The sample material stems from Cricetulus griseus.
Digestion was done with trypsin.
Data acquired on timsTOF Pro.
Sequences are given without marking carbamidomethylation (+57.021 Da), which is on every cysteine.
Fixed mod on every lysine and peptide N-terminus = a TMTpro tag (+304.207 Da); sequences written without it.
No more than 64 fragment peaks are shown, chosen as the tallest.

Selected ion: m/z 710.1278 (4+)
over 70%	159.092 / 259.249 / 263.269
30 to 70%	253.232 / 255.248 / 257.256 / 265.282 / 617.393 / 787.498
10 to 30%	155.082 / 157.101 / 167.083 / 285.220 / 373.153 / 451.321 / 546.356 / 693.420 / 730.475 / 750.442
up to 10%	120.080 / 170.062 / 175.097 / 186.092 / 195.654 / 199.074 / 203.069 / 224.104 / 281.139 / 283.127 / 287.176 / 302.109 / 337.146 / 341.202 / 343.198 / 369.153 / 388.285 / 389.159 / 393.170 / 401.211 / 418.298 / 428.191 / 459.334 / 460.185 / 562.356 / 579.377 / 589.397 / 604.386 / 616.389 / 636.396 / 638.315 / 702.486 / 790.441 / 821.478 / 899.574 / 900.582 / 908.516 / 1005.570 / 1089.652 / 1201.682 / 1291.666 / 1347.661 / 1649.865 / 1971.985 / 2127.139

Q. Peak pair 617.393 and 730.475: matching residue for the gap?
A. Subtraction gives 113.082, which matches the residue mass of leucine or isoleucine (L/I) (113.084).

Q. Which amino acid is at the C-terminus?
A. It is lysine (K).

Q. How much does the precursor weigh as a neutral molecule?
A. 2836.482 Da, i.e. (m/z − 1.00728) × 4.

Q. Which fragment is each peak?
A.
  159.092 imm(W)
  418.298 b1
  451.321 y1
  546.356 b2
  562.356 y2-NH3
  579.377 y2
  589.397 a3
  617.393 b3
  636.396 y3
  693.420 y4
  702.486 a4
  730.475 b4
  750.442 y5
  787.498 b5
  821.478 y6
  900.582 b6
  908.516 y7
  1005.570 y8
  1201.682 b9

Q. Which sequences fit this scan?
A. IQALGLGEDWSVDSGPSAGGGQK
How sure: 0.99